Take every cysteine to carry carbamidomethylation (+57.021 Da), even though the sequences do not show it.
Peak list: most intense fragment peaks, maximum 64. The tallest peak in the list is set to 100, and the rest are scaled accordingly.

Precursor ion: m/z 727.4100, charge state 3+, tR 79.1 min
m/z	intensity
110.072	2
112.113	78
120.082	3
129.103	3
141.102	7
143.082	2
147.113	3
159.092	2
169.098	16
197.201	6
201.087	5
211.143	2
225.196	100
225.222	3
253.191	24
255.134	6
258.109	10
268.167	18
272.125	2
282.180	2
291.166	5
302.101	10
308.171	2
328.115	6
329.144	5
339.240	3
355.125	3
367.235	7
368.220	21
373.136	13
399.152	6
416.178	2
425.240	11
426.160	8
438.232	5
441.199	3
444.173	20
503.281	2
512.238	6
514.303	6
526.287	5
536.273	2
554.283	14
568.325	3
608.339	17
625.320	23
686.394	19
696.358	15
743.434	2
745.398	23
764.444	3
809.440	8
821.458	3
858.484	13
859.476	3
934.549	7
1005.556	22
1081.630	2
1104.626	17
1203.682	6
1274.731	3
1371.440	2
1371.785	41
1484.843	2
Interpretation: [Delta:H(2)C(2)]-LLDGEAALPAVVFLHGLFGSK
Confidence: high, 90%
PTMs: an acetaldehyde adduct on the N-terminus
Mass error: +1.9 ppm
Explained intensity: 86%
Bonds covered: 17 of 20
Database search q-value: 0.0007
Protein match: sn-1-specific diacylglycerol lipase ABHD11 (ABHD11, Q8NFV4)
Position in protein: 50-70
Organism: Homo sapiens
Matched peaks:
mz,ion
147.113,y1
291.166,y3
438.232,y4
608.339,y6
745.398,y7
858.484,y8
1005.556,y9
503.281,y9++
1104.626,y10
1203.682,y11
1274.731,y12
1371.785,y13
686.394,y13++
253.191,b2
368.220,b3
425.240,b4
554.283,b5
625.320,b6
696.358,b7
809.440,b8
129.103,y1-H2O
536.273,b5-H2O
112.113,a1
225.196,a2
526.287,a5
141.102,PA-CO internal
143.082,AA internal
169.098,PA internal
201.087,EA internal
211.143,LP internal
258.109,GEA internal
268.167,PAV internal
272.125,EAA internal
282.180,ALP internal
302.101,DGE internal
308.171,LHG internal
329.144,GEAA internal
367.235,PAVV internal
373.136,DGEA internal
514.303,PAVVF internal
110.072,immonium H
120.082,immonium F

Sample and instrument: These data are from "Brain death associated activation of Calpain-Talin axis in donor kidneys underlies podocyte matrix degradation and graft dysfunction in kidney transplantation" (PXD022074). The sample was taken from Homo sapiens. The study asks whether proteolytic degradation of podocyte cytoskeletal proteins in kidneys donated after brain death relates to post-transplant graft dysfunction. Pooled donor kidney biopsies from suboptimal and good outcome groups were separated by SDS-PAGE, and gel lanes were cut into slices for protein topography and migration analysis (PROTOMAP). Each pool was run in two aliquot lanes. Conditions of this sample: run type: fraction series; material: kidney cortex biopsy, pooled; fraction: gel slice 18. Digest: trypsin. Spectrometer: Q Exactive HF.